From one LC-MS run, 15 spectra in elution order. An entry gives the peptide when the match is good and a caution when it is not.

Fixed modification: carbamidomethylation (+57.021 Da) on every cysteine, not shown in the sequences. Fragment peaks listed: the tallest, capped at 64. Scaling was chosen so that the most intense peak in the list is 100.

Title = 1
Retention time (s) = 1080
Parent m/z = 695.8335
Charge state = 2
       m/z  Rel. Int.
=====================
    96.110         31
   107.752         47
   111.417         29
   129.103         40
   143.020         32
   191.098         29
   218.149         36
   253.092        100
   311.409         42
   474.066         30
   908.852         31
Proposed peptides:
1. DHSEVSNQLYAK - 60%
2. anything else - 40%
Peaks accounted for: 129.10: y1-H2O, 218.15: y2, 253.09: b2

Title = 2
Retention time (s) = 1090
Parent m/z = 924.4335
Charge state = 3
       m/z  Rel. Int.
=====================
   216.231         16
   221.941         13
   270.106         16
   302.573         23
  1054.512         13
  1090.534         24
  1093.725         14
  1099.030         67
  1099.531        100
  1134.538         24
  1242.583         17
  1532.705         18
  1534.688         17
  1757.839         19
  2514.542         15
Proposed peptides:
1. GTESEAPAAEAPKPEAEKEASTEENKA - 60%
2. anything else - 40%
Peaks accounted for: 270.11: b3-H2O, 1090.53: y21-NH3++, 1099.03: y21++, 1099.53: y21++ M+1, 1134.54: y22++, 1242.58: y24++, 1532.71: y14, 1757.84: y16

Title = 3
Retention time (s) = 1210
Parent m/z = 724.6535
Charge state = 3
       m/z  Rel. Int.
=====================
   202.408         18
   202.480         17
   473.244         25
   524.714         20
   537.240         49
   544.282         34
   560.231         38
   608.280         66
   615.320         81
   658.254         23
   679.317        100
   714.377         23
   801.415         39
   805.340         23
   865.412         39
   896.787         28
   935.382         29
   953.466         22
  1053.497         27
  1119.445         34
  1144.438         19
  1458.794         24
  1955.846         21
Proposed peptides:
1. SQSHM[Oxidation]AFENASTSVAASQM[Oxidation]R - 90%
PTMs: oxidation on M5 and oxidation on M19
Molecular formula: C86H138N28O34S2
Monoisotopic mass: 2170.9372 Da
Peaks accounted for: 473.24: y4-CH4SO, 524.71: b9++, 537.24: y4, 544.28: y5-CH4SO, 560.23: b10++, 608.28: y5, 615.32: y6-CH4SO, 658.25: b6, 679.32: y6, 801.42: y8-CH4SO, 805.34: b7, 865.41: y8, 1053.50: y10, 1119.45: b10

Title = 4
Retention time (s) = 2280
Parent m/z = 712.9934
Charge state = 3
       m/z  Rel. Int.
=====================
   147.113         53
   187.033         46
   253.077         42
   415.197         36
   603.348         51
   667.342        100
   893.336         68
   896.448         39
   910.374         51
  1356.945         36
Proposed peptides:
1. QGHNETDQPSFTQPLM[Oxidation]YK - 60%
2. anything else - 40%
Peaks accounted for: 147.11: y1, 603.35: y5-CH4SO, 667.34: y5, 893.34: b8-NH3, 896.45: y7, 910.37: b8

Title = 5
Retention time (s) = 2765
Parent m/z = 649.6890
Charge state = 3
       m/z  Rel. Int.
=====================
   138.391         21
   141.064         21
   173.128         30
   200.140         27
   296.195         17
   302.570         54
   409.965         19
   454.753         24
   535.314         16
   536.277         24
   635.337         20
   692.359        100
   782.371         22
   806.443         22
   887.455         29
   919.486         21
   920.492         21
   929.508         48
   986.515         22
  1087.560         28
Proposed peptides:
1. LTKNEVLMVNIGSTATGAK - 60%
2. anything else - 40%
Peaks accounted for: 200.14: y2-H2O, 635.34: y7, 692.36: y8, 919.49: y10, 920.49: y10 M+1, 929.51: b8

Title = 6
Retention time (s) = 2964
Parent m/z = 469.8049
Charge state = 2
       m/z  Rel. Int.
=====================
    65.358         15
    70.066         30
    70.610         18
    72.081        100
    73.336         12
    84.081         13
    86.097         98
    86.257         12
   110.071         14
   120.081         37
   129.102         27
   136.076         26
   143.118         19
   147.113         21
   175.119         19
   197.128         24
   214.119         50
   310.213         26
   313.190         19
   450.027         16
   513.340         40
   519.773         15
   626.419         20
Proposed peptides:
1. VNVIPVIGK - 75%
2. anything else - 25%
Peaks accounted for: 70.07: Imm-P, 72.08: Imm-V, 84.08: Imm-K-NH3, 86.10: Imm-L/I, 129.10: y1-H2O, 147.11: y1, 197.13: internal-PV, 214.12: b2, 310.21: internal-VIP, 313.19: b3, 513.34: y5, 626.42: y6

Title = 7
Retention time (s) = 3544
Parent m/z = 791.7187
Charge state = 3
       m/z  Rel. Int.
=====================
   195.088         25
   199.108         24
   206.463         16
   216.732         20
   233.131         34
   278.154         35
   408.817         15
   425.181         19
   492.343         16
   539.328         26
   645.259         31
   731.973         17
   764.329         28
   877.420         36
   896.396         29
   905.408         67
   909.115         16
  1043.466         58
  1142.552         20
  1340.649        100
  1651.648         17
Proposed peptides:
1. HGTEGYFIKPTVFTDVTSDMK - 90%
PTMs: none
Molecular formula: C107H161N25O34S
Monoisotopic mass: 2372.1358 Da
Peaks accounted for: 195.09: b2, 199.11: internal-PT, 278.15: y2, 425.18: b4, 645.26: b6, 877.42: a8, 896.40: y8, 905.41: b8, 1043.47: y9, 1142.55: y10, 1340.65: y12

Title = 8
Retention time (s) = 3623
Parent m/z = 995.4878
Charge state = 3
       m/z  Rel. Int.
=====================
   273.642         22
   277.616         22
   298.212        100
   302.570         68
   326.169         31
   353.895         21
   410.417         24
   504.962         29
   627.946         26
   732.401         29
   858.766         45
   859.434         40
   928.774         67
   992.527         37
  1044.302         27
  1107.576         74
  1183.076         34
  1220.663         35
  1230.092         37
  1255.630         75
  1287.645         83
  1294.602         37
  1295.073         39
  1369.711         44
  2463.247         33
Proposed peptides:
1. LSPVEFEKDDDTNHHIDFITAASNLR - 60%
2. anything else - 40%
Peaks accounted for: 732.40: y7, 928.77: y24+++, 1107.58: y10, 1220.66: y11, 1230.09: y21++, 1294.60: y22++

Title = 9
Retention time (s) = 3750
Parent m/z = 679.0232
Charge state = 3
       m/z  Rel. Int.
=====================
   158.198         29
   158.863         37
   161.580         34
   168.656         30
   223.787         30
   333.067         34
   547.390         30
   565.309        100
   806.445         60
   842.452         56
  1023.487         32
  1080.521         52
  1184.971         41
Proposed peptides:
1. VFDRLPNLGGCQIINYR - 90%
PTMs: only the fixed ones
Molecular formula: C90H143N27O25S
Monoisotopic mass: 2034.0469 Da
Peaks accounted for: 565.31: y4, 806.45: y6, 842.45: b7, 1023.49: y8, 1080.52: y9

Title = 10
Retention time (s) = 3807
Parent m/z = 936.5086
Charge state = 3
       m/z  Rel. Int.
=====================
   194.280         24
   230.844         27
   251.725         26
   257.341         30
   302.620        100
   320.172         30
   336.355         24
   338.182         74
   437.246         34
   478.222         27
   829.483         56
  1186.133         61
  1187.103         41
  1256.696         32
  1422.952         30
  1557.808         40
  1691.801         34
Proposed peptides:
1. LSHVSTGGGASLELLEGKELPGVAALSSK - 60%
2. anything else - 40%
Peaks accounted for: 320.17: b3-H2O, 338.18: b3, 437.25: b4, 829.48: y9, 1186.13: y25++, 1256.70: y13

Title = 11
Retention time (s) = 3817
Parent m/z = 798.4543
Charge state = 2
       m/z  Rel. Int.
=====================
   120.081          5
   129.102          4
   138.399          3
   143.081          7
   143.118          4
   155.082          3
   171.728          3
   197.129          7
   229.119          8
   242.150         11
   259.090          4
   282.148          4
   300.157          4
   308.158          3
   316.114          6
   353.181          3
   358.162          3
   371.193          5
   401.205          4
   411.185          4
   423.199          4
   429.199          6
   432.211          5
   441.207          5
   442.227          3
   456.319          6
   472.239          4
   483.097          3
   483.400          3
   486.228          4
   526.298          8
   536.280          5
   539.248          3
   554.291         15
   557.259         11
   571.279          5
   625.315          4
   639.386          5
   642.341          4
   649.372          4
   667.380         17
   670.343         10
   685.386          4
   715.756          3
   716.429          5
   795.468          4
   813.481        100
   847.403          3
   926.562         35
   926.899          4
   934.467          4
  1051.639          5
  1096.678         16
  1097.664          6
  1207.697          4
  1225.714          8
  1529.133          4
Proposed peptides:
1. AAVEEGILPGGGTALLK - 99%
PTMs: none
Molecular formula: C71H122N18O23
Monoisotopic mass: 1594.8930 Da
Peaks accounted for: 129.10: y1-H2O, 143.08: b2, 155.08: internal-PG, 229.12: internal-VE, 242.15: b3, 259.09: internal-EE, 300.16: internal-AVE, 316.11: internal-EEG, 353.18: b4-H2O, 358.16: internal-VEE, 371.19: b4, 429.20: internal-AVEE, 441.21: internal-PGGGTA, 539.25: b6-H2O, 557.26: b6, 642.34: a7, 670.34: b7, 716.43: y8, 795.47: y9-H2O, 813.48: y9, 926.56: y10, 1096.68: y12, 1207.70: y13-H2O, 1225.71: y13

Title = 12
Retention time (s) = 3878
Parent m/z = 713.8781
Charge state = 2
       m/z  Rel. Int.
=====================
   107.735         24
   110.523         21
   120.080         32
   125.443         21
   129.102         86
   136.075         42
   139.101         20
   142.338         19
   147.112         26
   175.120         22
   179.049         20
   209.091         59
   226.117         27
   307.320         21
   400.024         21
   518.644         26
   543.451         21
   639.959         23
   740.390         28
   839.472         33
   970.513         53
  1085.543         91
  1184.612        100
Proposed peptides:
1. NKVDMVFASFIR - 90%
PTMs: none
Molecular formula: C65H103N17O17S
Monoisotopic mass: 1425.7439 Da
Peaks accounted for: 120.08: Imm-F, 175.12: y1, 226.12: b2-NH3, 839.47: y7, 970.51: y8, 1085.54: y9, 1184.61: y10

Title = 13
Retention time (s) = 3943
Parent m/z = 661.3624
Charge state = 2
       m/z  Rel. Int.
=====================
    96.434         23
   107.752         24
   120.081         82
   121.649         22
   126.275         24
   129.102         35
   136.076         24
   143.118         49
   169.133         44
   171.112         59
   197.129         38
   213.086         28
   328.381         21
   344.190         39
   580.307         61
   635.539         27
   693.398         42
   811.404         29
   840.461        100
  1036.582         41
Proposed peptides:
1. VADPVFIGFAASK - 90%
PTMs: none
Molecular formula: C63H96N14O17
Monoisotopic mass: 1320.7078 Da
Peaks accounted for: 120.08: Imm-F, 129.10: y1-H2O, 143.12: a2, 169.13: internal-PV-CO, 171.11: b2, 197.13: internal-PV, 213.09: internal-DP, 580.31: y6, 693.40: y7, 840.46: y8, 1036.58: y10

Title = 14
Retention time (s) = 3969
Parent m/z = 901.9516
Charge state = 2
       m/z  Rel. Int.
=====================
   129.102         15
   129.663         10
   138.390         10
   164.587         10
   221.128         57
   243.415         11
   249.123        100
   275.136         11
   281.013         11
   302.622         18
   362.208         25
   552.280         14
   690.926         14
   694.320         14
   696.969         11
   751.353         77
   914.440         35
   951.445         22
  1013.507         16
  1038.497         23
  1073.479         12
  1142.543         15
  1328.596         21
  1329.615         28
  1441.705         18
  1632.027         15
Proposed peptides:
1. TFILGEEVAQYNGAYK - 90%
PTMs: none
Molecular formula: C83H123N19O26
Monoisotopic mass: 1801.8887 Da
Peaks accounted for: 129.10: y1-H2O, 221.13: a2, 249.12: b2, 362.21: b3, 552.28: y5, 914.44: y8, 1013.51: y9, 1142.54: y10, 1328.60: y12, 1441.71: y13

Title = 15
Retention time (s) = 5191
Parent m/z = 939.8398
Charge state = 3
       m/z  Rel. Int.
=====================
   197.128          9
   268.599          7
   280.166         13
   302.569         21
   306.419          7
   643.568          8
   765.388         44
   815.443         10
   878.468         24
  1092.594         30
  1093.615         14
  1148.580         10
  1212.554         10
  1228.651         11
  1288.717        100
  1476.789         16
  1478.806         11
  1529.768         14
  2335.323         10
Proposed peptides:
1. GTGKWTAINALDLGMPVTLIGEAVFSR - 90%
PTMs: none
Molecular formula: C127H205N33O37S
Monoisotopic mass: 2816.4895 Da
Peaks accounted for: 197.13: internal-PV, 765.39: y7, 815.44: b8, 878.47: y8, 1092.59: y10, 1228.65: b12, 1288.72: y12, 1476.79: y14, 1529.77: b15

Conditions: Organism: Aspergillus brasiliensis CBS 101740. Sample conditions: strain: CBS 101740; material: conidia; treatment: untreated control; dose: 0 J/cm2. Digestion protease: trypsin. The measurements were made on Q Exactive HF.